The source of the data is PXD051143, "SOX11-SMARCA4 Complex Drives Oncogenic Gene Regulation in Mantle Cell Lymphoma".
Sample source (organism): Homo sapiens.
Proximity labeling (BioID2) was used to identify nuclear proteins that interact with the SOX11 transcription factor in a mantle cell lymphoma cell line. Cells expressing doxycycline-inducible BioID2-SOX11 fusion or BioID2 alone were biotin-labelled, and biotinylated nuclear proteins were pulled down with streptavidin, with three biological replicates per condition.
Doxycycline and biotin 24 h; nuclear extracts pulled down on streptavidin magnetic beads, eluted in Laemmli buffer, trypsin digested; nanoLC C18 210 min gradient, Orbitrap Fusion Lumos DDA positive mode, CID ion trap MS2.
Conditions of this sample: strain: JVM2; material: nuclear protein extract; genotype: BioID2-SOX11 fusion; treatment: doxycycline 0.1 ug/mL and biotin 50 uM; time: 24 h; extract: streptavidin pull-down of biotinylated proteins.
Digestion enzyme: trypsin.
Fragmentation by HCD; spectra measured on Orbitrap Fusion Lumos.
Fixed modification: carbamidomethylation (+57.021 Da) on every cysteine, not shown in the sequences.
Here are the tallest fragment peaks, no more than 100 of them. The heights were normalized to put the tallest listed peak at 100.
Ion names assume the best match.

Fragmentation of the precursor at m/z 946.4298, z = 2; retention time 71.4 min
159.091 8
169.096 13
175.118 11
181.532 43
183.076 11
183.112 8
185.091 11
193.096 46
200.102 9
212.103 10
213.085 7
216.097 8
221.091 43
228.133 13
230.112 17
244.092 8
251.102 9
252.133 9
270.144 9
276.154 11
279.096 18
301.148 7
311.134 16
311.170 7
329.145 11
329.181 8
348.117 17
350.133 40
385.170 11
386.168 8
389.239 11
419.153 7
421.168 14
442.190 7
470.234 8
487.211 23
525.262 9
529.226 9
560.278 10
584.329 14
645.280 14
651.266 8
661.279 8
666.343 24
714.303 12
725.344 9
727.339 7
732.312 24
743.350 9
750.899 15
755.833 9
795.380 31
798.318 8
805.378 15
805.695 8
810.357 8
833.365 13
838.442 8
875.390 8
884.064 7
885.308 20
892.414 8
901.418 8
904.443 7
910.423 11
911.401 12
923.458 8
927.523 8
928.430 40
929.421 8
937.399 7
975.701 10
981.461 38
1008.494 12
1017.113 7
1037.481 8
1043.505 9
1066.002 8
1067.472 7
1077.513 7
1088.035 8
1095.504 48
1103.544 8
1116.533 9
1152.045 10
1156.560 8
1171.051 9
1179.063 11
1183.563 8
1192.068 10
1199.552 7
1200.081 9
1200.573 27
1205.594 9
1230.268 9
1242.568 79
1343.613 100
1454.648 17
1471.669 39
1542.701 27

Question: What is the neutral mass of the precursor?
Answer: 1890.845 Da, the result of (m/z minus 1.00728) times 2.

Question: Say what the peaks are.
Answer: y2 +EK 276.15, y3 +L 389.24, y5 +NY 666.34, y6 +E 795.38, y7 +W 981.46, y8 +N 1095.50, y9 +F 1242.57, y10 +T 1343.61, y11 +Q 1471.67, y12 +A 1542.70, b2 +GY 221.09, b3 +E 350.13, b4 +A 421.17, y11-NH3 1454.65, y11-H2O^2 727.34, a2 193.10, int(AQ) 200.10, int(QT-H2O) 212.10, int(EN-CO) 216.10, int(QT) 230.11, int(EN) 244.09, int(AQT) 301.15, int(EAQ-H2O) 311.13, int(EAQ) 329.15, imm. W 159.09

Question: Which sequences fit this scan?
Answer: GYEAQTFNWENYLEK, 0.99